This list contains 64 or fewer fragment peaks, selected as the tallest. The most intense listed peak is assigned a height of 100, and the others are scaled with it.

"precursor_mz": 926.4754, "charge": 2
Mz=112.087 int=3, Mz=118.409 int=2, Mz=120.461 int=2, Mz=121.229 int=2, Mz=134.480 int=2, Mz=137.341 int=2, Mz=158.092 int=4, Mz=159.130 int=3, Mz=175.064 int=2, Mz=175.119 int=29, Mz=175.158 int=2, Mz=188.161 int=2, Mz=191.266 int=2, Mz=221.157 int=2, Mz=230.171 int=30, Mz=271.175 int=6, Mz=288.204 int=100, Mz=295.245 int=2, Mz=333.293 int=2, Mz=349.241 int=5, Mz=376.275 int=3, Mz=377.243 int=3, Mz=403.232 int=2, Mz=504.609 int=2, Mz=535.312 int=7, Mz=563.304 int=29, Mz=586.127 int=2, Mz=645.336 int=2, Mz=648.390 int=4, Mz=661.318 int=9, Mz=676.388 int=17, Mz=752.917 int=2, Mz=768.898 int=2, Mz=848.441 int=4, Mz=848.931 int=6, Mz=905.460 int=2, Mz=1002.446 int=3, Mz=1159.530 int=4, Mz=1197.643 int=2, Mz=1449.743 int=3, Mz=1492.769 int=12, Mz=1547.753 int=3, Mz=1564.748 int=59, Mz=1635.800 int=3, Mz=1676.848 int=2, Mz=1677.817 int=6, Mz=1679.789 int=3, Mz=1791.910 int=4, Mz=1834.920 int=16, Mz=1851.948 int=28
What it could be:
* [+229.1629]-FGEIPFRDEEDLR 99%
Modifications: a TMT 6/10/11-plex tag on the N-terminus | Theoretical neutral mass: 1850.9366 Da | Mass error: -0.2 ppm | Protein: Dual specificity protein phosphatase 15 (Dusp15, Q8R4V2) | Residues: 154-166 | Measured neutral mass: 1850.936 Da | Order taken from the database: G2-E3, P5-D8
Marked peaks: 112.09: Imm-R-NH3; 158.09: y1-NH3; 175.12: y1; 230.17: cleaved tag; 271.18: y2-NH3; 288.20: y2; 349.24: a1; 377.24: b1; 403.23: y3; 535.31: a3; 563.30: b3; 645.34: y10++; 648.39: a4; 661.32: y5; 676.39: b4; 1159.53: y9-NH3; 1449.74: b10; 1564.75: b11; 1677.82: b12; 1851.95: parent

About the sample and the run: Source species: Mus musculus. Experimental condition: material: brain myelin; mixed conditions: wild type and FA2H knockout at 6, 13 and 17 months. Cleaved with trypsin. Instrument for these spectra: LTQ Orbitrap Velos. Multiply charged fragments may be listed at their singly charged m/z, since the data were charge-deconvoluted.